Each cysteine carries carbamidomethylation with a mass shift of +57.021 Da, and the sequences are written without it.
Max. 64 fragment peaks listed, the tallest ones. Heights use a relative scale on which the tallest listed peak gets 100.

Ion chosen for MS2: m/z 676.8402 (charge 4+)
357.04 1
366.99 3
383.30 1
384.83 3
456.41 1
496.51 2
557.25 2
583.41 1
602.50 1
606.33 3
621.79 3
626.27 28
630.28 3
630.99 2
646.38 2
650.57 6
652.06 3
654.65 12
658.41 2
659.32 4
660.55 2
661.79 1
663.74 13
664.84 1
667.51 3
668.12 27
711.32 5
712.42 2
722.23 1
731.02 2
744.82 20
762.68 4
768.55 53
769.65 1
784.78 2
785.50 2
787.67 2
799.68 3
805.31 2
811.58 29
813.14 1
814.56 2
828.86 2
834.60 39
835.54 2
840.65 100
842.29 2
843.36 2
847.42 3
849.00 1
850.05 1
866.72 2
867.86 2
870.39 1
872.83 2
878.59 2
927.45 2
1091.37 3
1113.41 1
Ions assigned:
m/z 840.65: y25 3+
m/z 768.55: y23 3+
m/z 834.60: y25-H2O 3+
m/z 811.58: y24 3+
m/z 744.82: y22 3+
m/z 663.74: y13 2+
m/z 659.32: a7
m/z 878.59: y26 3+
Candidate: ANSEATLGTYKGDAVLGEGASESLHVK
Confidence: 90%
Mods: none; Mass error: -1.3 ppm; Intensity explained: 61%; Backbone bonds with an ion: 6 of 26; Neutral mass: 2703.332 Da; Residues the ladder does not order: T6-A14, V15-K27

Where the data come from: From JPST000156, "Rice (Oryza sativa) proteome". Species of origin: Oryza sativa. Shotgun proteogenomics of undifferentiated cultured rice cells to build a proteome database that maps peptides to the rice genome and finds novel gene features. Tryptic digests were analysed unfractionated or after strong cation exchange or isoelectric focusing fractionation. Sample conditions: material: undifferentiated cultured cells; extract: tryptic digest; fraction: SCX flow-through. Digest: trypsin. The measurements used LTQ Orbitrap as the mass spectrometer and CID for fragmentation. Fragment tolerance: 0.5 m/z.